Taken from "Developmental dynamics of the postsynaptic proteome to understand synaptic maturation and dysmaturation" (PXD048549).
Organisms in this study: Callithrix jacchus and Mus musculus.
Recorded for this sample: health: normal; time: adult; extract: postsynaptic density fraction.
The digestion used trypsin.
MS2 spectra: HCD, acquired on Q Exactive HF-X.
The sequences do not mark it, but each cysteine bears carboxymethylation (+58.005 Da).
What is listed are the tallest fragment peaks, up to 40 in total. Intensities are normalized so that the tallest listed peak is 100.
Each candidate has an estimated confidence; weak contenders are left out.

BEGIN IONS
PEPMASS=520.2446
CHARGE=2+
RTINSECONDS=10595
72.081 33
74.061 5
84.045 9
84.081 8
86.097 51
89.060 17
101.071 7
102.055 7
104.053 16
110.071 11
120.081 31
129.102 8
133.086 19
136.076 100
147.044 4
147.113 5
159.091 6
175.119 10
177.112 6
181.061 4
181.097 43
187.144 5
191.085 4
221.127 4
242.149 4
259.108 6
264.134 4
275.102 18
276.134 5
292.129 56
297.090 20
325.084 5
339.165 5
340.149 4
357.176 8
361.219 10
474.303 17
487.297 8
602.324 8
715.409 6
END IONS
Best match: CYLDAGLAR
Confidence: tentative
Fragment assignments: y1 = 175.119 | y5 = 487.297 | y6 = 602.324 | y7 = 715.409 | b2 = 325.084 | a2 = 297.090 | int(AGL) = 242.149 | int(LDAG) = 357.176 | immonium L/I = 86.097 | immonium Y = 136.076